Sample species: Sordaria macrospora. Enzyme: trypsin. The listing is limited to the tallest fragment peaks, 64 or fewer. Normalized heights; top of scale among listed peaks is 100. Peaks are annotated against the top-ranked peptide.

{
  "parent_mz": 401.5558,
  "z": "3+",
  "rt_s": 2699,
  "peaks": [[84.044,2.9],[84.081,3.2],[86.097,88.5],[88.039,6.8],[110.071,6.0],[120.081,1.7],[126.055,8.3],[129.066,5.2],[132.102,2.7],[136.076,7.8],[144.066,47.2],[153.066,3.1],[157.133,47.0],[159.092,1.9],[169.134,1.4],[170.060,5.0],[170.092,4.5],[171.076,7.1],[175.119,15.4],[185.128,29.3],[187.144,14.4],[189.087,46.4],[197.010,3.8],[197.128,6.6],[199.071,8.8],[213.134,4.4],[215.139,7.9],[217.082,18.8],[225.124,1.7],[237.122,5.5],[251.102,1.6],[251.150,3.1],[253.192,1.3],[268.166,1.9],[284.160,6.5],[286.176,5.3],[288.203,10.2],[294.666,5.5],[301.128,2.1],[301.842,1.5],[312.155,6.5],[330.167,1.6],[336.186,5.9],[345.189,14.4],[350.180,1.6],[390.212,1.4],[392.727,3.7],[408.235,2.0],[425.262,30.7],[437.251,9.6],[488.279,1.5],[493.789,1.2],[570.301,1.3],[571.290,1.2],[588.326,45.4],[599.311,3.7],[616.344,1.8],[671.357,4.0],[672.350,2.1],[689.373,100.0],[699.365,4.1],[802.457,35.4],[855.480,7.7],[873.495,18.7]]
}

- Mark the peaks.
  86.10  imm. L/I
88.04  a1
110.07  imm. H
136.08  imm. Y
157.13  int. LA-CO
175.12  y1
185.13  int. LA
187.14  int. TL-CO
189.09  a2
197.13  int. TL-H2O
199.07  b2-H2O
213.13  y3++
215.14  int. TL
217.08  b2
251.15  int. HL
268.17  int. TLA-H2O
286.18  int. TLA
288.20  y2
294.67  y4++
301.13  int. YH
312.16  b3-H2O
330.17  b3
336.19  y5-H2O++
345.19  y5++
392.73  y6-H2O++
408.24  y3-NH3
425.26  y3
437.25  y7++
493.79  y8++
588.33  y4
671.36  y5-H2O
672.35  y5-NH3
689.37  y5
802.46  y6
855.48  y7-H2O
873.50  y7

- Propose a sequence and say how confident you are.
  DTLALTYHLR, probability 99%

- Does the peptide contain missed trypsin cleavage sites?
  None were missed.

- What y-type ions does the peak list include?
  y1, y2, y3, y4, y5, y6, y7 and y8.

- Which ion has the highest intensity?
  m/z 689.373 is due to y5, that is, the last 5 residues (TYHLR), charge 1+.

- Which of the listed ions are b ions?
  b2 and b3.